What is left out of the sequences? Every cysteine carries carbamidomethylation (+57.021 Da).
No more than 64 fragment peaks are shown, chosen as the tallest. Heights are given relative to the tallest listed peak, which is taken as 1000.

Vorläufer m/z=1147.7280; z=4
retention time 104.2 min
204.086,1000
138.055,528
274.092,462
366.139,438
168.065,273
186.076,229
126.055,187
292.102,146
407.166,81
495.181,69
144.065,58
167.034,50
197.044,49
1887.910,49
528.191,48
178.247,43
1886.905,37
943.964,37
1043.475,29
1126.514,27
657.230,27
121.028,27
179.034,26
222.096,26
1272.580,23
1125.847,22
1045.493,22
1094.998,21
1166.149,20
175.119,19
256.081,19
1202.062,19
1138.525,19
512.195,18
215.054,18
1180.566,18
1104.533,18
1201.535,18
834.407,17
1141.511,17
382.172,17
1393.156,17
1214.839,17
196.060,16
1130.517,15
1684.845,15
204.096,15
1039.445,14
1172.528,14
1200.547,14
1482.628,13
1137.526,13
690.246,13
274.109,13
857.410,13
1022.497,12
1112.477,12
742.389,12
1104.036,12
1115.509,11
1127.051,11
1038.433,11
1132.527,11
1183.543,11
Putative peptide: LANLTQGEDQYYLR, glycosylated (about 2903 Da of glycan, composition uncertain), taking the precursor as the M+1 isotope peak - 90%
Explained peaks: 138.055 = oxonium HexNAc fragment; 144.065 = oxonium HexNAc fragment; 168.065 = oxonium HexNAc-2H2O; 175.119 = y1; 186.076 = oxonium HexNAc-H2O; 204.086 = oxonium HexNAc; 274.092 = oxonium NeuAc-H2O; 292.102 = oxonium NeuAc; 366.139 = oxonium HexHexNAc; 512.195 = oxonium HexHexNAcFuc; 528.191 = oxonium Hex2HexNAc; 657.230 = oxonium HexHexNAcNeuAc; 742.389 = y5; 857.410 = y6; 943.964 = Y1^2+; 1043.475 = y8; 1045.493 = Y2^2+; 1126.514 = Y3^2+; 1272.580 = y10; 1886.905 = Y1; 1887.910 = Y1 iso1

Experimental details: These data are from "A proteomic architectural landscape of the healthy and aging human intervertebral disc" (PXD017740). The sample originates from Homo sapiens. Spatial proteomics of human lumbar intervertebral discs from a young and an aged cadaver, sampling 11 locations (outer and inner annulus fibrosus, nucleus pulposus and transition zone) across three disc levels to build a reference proteome and describe age-related changes. Recorded for this sample: material: intervertebral disc; extract: 4M guanidine hydrochloride extract, tryptic peptides; fraction: high pH reversed-phase fraction 2. The protease here was trypsin. Instrument: Orbitrap Fusion Lumos, HCD.